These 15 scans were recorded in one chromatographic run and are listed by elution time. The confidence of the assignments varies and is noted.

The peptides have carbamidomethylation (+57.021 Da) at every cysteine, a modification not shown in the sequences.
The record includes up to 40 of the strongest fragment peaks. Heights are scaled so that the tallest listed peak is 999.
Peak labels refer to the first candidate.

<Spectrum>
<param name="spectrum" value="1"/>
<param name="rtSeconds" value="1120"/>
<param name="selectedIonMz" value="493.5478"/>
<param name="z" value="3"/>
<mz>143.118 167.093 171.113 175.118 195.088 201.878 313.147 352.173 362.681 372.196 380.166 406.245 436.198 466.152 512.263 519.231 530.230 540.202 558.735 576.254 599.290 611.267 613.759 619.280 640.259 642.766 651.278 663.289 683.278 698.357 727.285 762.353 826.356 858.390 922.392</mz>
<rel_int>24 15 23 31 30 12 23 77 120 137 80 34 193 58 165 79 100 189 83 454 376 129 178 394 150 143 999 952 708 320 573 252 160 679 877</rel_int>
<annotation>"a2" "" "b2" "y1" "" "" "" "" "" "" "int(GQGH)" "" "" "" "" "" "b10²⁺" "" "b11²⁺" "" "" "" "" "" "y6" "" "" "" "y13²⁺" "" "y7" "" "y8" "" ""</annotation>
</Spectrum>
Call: IGQGHCVSGM(+31.99)GMGR (moderate, 80%); IGQGHCVSGMGM(+31.99)GR (very weak, 5%)
The peaks do not settle the modification site.
Measured neutral mass: 1477.622 Da

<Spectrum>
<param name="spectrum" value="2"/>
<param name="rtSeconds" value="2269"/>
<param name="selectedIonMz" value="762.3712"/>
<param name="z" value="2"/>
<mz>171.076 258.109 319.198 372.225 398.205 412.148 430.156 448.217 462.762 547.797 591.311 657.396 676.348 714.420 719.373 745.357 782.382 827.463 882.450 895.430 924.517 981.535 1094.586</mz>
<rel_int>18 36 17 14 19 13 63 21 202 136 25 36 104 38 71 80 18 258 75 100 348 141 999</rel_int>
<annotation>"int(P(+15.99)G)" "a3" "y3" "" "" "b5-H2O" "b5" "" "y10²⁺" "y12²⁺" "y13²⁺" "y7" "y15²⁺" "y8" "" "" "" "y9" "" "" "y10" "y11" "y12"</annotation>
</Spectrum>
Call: GDP(+15.99)GSP(+15.99)GPP(+15.99)GPAGIATK (moderate, 70%)
Measured neutral mass: 1522.728 Da

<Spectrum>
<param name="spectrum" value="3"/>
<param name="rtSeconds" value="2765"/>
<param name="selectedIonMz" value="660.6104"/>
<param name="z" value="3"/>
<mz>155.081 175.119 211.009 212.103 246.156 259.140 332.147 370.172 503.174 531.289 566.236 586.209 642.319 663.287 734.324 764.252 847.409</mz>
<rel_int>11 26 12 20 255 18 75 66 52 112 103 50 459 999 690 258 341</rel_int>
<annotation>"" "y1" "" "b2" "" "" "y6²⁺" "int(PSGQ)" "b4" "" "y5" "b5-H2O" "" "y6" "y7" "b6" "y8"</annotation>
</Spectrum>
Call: PNMCTCPSGQIAPSCGSR (strong, 90%)
Molecular formula: C76H126N26O28S4
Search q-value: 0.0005
Measured neutral mass: 1978.809 Da

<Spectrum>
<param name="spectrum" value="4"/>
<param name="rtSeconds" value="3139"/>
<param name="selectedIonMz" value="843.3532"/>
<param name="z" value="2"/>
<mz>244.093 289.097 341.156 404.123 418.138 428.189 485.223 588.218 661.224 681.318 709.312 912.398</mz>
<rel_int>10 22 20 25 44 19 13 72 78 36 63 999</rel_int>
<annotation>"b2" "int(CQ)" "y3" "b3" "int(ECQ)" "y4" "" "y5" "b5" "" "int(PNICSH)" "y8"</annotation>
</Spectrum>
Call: NECQEIPNICSHGQ (very strong, 99%)
Molecular formula: C66H104N22O26S2
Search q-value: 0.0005
Measured neutral mass: 1684.692 Da

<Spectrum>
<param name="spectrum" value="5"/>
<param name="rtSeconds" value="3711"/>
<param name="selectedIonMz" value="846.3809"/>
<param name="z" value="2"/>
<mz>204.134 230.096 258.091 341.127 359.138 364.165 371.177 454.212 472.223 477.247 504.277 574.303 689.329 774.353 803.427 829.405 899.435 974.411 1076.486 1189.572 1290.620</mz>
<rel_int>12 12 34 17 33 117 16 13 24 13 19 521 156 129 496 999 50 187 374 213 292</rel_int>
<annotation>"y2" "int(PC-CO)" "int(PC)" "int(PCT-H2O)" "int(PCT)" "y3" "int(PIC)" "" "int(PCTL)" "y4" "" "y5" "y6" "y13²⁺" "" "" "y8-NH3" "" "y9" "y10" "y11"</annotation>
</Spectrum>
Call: GSPCTLCQVDPICGK (very strong, 99%)
Molecular formula: C68H114N20O24S3
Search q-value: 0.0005
Measured neutral mass: 1690.747 Da

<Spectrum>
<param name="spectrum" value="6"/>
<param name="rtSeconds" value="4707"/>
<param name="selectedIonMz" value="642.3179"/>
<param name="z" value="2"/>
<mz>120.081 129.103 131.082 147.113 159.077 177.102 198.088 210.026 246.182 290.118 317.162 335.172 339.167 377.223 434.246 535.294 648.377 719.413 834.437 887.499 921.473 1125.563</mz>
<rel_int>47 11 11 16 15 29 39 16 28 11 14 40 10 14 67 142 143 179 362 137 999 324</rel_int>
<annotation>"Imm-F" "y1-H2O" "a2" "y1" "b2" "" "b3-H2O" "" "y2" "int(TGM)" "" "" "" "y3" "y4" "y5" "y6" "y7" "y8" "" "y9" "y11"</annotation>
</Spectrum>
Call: ASGFSDALTGMVK (very strong, 99%)
Molecular formula: C55H90N14O19S
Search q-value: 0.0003
Measured neutral mass: 1282.621 Da

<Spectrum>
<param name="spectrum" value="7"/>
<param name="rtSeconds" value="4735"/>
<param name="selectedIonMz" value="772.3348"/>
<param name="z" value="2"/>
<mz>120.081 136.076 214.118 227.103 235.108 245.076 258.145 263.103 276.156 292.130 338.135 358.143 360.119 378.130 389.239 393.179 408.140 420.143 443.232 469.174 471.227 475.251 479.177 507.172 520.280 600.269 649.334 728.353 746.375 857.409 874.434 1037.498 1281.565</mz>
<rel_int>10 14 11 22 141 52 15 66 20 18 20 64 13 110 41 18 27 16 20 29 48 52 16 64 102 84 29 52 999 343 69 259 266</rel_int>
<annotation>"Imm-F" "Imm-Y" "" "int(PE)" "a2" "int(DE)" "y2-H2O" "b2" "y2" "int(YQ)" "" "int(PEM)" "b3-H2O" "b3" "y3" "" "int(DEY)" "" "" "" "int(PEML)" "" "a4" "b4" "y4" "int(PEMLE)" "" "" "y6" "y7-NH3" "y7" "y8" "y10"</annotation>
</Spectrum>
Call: DFDEYQPEMLEK (very strong, 99%)
Molecular formula: C68H98N14O25S
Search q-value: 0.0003
Measured neutral mass: 1542.655 Da

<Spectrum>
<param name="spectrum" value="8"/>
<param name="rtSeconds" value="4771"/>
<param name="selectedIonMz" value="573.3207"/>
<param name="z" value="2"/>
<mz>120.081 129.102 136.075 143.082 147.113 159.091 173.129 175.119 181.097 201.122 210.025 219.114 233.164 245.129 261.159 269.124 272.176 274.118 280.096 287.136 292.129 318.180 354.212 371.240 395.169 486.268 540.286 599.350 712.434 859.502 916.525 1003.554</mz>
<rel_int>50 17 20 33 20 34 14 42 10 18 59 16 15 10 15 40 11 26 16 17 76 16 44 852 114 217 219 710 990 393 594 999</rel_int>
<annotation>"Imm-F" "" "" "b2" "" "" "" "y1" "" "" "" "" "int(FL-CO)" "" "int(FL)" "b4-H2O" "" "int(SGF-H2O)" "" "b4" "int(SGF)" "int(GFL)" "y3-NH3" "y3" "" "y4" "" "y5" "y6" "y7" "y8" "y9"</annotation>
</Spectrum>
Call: AASGFLLDPVR (very strong, 99%)
Molecular formula: C52H84N14O15
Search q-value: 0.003
Measured neutral mass: 1144.627 Da

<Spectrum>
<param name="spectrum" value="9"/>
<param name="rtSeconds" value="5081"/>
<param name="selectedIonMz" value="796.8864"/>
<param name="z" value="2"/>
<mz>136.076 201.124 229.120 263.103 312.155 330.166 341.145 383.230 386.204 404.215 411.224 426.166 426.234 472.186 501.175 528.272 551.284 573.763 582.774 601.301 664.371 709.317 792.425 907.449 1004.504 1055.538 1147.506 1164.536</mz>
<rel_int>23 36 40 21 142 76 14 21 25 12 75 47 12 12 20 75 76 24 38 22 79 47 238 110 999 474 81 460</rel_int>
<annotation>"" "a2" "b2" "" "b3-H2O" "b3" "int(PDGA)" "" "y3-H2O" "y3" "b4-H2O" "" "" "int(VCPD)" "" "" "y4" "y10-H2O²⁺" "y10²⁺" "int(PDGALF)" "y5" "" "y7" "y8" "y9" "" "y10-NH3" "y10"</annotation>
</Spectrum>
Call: N(+0.98)LTVCPDGALFEQK (strong, 90%)
Molecular formula: C69H109N17O24S
Measured neutral mass: 1591.758 Da

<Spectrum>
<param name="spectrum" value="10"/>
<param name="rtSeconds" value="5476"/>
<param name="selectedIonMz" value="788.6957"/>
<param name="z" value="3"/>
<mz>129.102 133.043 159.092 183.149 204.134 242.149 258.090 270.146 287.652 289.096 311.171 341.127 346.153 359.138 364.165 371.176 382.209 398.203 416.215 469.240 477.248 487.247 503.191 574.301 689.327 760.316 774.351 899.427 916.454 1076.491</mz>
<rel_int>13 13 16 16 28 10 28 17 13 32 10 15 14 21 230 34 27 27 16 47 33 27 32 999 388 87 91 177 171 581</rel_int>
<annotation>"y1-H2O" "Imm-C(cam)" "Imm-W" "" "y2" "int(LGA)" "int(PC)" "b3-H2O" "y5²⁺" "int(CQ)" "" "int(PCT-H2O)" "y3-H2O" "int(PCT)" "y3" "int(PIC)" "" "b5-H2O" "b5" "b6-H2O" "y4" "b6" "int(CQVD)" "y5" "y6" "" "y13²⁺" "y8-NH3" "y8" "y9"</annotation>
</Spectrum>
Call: SSLGAAWGSPCTLCQVDPICGK (strong, 90%)
Molecular formula: C99H158N28O33S3
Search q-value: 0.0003
Measured neutral mass: 2363.065 Da

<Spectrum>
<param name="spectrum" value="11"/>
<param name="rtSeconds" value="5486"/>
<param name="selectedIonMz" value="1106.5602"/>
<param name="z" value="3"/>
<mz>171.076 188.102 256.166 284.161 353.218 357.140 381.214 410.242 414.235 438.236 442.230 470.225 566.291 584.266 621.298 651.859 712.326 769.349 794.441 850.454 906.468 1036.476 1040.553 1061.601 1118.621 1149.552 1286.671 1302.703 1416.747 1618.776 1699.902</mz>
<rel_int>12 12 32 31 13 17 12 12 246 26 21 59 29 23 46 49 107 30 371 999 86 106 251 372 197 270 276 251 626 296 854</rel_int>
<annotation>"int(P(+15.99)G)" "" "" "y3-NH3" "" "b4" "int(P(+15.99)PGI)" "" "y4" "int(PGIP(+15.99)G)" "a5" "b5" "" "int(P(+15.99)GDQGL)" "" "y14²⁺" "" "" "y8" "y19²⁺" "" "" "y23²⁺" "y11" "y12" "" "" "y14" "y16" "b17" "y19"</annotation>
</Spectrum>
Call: GEP(+15.99)GIP(+15.99)GDQGLQGP(+15.99)PGIP(+15.99)GIGGPSGPIGPP(+15.99)GIP(+15.99)GPK (very weak, 20%); GEP(+15.99)GIP(+15.99)GDQGLQGPP(+15.99)GIP(+15.99)GIGGPSGPIGP(+15.99)PGIP(+15.99)GPK (very weak, 20%)
The peaks do not settle the modification site.
Measured neutral mass: 3316.659 Da

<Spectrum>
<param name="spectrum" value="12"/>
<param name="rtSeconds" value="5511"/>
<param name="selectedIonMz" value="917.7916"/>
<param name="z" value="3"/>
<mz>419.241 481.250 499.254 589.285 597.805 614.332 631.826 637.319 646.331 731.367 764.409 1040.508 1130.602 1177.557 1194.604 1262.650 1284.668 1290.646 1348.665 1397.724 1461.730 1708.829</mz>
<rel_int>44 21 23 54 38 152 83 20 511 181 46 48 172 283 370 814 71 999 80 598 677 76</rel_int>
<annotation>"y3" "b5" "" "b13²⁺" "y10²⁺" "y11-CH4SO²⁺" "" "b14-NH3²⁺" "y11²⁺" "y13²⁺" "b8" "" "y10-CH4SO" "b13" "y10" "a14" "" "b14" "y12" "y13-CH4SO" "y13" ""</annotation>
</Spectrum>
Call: GP(+15.99)PGRP(+15.99)GLP(+15.99)GADGLP(+15.99)GPP(+15.99)GTM(+15.99)LMLPFR (very weak, 30%)
Measured neutral mass: 2750.353 Da

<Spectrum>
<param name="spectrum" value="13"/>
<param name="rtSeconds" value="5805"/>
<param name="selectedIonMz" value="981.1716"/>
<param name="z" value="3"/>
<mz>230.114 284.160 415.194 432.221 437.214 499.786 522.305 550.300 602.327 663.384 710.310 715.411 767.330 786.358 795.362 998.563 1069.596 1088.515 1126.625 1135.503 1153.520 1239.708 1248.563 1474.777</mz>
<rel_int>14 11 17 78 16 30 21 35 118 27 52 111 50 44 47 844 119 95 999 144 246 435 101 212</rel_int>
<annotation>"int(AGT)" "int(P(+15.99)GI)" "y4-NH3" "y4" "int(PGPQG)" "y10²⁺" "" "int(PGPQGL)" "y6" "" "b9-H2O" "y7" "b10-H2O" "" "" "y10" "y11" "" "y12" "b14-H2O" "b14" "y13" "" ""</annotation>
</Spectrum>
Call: GPSGEAGTAGPP(+15.99)GTPGPQGLLGAP(+15.99)GILGLP(+15.99)GSR (very weak, 35%)
Measured neutral mass: 2940.493 Da

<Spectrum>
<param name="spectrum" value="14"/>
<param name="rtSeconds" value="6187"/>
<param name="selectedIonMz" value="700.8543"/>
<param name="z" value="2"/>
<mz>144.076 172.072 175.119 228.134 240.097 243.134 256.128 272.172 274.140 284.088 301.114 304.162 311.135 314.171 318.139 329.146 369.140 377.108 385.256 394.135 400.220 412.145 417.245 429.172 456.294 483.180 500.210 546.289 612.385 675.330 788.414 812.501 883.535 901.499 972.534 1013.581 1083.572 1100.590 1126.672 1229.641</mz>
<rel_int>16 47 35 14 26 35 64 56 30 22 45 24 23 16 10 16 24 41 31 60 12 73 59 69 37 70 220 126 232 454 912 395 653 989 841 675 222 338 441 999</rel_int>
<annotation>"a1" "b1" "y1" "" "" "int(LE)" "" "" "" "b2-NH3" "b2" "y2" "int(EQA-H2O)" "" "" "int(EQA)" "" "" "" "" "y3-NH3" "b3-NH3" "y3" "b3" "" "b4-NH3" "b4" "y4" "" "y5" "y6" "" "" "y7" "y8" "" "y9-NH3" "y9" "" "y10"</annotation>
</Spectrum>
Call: (+43.01)-QEQALLEEIER (strong, 85%)
Molecular formula: C58H97N17O23
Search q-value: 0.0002
Measured neutral mass: 1399.694 Da

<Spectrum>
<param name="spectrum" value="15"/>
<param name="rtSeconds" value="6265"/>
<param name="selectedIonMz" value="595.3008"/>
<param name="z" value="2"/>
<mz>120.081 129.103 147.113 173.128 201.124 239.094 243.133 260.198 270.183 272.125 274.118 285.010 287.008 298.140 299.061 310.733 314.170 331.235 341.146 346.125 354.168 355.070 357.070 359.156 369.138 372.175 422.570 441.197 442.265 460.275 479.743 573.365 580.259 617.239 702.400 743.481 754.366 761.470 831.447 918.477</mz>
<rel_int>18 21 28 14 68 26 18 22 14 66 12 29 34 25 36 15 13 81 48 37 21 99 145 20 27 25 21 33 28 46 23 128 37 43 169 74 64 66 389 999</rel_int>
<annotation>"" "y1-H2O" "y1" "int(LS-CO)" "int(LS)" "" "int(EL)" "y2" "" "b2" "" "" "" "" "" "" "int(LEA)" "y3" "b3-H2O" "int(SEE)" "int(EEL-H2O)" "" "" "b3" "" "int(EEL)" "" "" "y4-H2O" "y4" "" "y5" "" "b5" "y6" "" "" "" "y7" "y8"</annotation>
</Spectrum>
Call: (+43.01)-DLSEELEALK (strong, 85%)
Molecular formula: C50H84N12O21
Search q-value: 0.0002
Measured neutral mass: 1188.587 Da

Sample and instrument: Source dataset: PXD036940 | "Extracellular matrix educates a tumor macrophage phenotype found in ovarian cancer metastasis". This one is from Homo sapiens. Recorded for this sample: clinical group: ovarian cancer metastasis; extract: ECM enrichment, urea solubilization, trypsin digest. Protease: trypsin. Spectra were acquired on Q Exactive.